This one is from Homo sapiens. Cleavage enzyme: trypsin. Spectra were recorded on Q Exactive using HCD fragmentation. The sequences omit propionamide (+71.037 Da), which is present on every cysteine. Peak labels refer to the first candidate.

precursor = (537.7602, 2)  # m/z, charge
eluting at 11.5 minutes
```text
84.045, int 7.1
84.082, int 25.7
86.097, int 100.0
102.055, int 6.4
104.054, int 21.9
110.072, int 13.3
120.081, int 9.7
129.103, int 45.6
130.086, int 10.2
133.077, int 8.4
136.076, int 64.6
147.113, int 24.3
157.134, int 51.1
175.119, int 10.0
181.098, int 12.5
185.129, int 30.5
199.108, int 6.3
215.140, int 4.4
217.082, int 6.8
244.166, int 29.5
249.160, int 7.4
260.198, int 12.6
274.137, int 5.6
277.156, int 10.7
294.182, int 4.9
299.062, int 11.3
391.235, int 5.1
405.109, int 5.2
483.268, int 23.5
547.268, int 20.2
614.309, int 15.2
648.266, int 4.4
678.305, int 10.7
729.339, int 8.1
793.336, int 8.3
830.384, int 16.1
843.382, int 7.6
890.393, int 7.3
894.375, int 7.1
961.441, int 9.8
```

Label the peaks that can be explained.
147.11 -> y1 +K, 244.17 -> y2 +P, 648.27 -> y5 +CDD, 890.39 -> y7 +EL, 185.13 -> b2 +IA, 129.10 -> y1-H2O, 130.09 -> y1-NH3, 157.13 -> a2, 405.11 -> CDD internal, 84.05 -> immonium E-H2O, 84.08 -> immonium K-NH3, 86.10 -> immonium L/I, 102.06 -> immonium E

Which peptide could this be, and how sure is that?
#1 IAELCDDPK, 99%

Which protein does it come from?
Vinculin (VCL, P18206), residues 418 to 426.

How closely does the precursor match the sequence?
The deviation from the calculated m/z of 537.7604 is -0.4 ppm.

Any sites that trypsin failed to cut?
Zero.

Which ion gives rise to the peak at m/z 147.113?
The peak at m/z 147.113 belongs to y1, i.e. the last residue (K), charge 1+.